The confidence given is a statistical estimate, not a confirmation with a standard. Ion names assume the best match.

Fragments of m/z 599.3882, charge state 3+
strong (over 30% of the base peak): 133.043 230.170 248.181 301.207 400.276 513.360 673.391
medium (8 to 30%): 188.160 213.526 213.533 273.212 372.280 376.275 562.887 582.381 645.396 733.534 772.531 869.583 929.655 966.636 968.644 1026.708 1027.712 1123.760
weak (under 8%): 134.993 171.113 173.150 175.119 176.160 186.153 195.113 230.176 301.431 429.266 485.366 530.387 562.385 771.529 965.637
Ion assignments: 376.275 is y1 +K(+229.16), 733.534 is y2 +K(+229.16), 929.655 is y4 +PV, 1026.708 is y5 +P, 1123.760 is y6 +P, 562.385 is y6++, 301.207 is b1 +(+229.16)-A, 400.276 is b2 +V, 513.360 is b3 +L, 673.391 is b4 +C(+57.02), 273.212 is a1, 372.280 is a2, 485.366 is a3, 645.396 is a4, 195.113 is PP internal, 133.043 is imm. C(cam), 230.170 is intact tag, 562.887 is y6++ 13C, 1027.712 is y5 13C
Plausible peptides:
* (+229.16)-AVLC(+57.02)PPPVK(+229.16)K(+229.16) [99%]
Modified residues: a TMT 6/10/11-plex tag on the N-terminus, carbamidomethylation on C4, a TMT 6/10/11-plex tag on K9 and a TMT 6/10/11-plex tag on K10
Elemental formula: C75[13C]12H149N16[15N]3O18S
Theoretical neutral mass: 1795.1362 Da
Share of listed intensity explained: 73%
Bond coverage: 8 of 9
Measured neutral mass: 1795.143 Da

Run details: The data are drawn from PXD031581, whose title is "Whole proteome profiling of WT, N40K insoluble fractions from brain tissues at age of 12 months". The sample under study is from Mus musculus. Digestion of the proteins employed trypsin. Fragmentation by HCD; spectra measured on Q Exactive HF.